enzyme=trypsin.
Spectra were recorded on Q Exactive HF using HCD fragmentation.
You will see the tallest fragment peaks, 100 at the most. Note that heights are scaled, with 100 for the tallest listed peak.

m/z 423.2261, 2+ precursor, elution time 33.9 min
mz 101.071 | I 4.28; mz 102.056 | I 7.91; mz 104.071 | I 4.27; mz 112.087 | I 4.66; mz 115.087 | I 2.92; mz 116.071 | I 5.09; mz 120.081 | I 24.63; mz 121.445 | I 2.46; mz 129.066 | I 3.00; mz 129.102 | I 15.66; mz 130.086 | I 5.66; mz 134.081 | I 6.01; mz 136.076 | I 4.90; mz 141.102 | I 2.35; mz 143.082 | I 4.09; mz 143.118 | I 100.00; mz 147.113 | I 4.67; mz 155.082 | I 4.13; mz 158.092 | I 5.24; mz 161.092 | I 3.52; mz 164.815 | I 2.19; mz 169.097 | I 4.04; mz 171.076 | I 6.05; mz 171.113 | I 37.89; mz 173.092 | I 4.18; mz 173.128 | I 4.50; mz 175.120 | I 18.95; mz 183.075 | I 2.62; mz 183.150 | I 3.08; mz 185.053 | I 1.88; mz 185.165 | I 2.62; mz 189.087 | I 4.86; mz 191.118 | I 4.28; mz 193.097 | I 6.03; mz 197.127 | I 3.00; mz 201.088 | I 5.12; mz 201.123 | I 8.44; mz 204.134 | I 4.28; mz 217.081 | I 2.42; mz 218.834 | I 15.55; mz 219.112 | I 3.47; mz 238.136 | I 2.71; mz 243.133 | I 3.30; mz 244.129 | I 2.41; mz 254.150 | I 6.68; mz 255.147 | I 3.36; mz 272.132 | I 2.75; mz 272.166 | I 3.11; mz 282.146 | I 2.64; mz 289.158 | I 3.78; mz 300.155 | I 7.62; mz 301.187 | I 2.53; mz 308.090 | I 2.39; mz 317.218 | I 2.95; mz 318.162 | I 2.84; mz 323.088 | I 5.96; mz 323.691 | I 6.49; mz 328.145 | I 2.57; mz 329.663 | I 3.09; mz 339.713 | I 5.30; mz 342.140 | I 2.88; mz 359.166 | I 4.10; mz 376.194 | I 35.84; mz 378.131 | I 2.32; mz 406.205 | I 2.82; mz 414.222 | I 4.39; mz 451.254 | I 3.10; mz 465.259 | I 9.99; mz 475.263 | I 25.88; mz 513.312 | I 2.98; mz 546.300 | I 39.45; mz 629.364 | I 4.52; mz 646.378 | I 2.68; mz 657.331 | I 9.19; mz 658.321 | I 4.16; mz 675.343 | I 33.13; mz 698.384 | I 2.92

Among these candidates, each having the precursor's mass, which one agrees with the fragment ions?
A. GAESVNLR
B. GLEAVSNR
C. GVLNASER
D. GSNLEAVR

Candidate B, GLEAVSNR.

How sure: 99%
Peak identities:
imm. E	102.06
imm. R-NH3	112.09
a2+	143.12
y1-NH3+	158.09
b2+	171.11
int(EA-CO)	173.09
y1+	175.12
int(EA-H2O)	183.08
int(EA)	201.09
y4++	238.14
int(LE)	243.13
b3-H2O+	282.15
y2+	289.16
b3+	300.16
y6-NH3++	329.66
y3-NH3+	359.17
y3+	376.19
parent-H2O++	414.22
y4+	475.26
y5+	546.30
y6-H2O+	657.33
y6-NH3+	658.32
y6+	675.34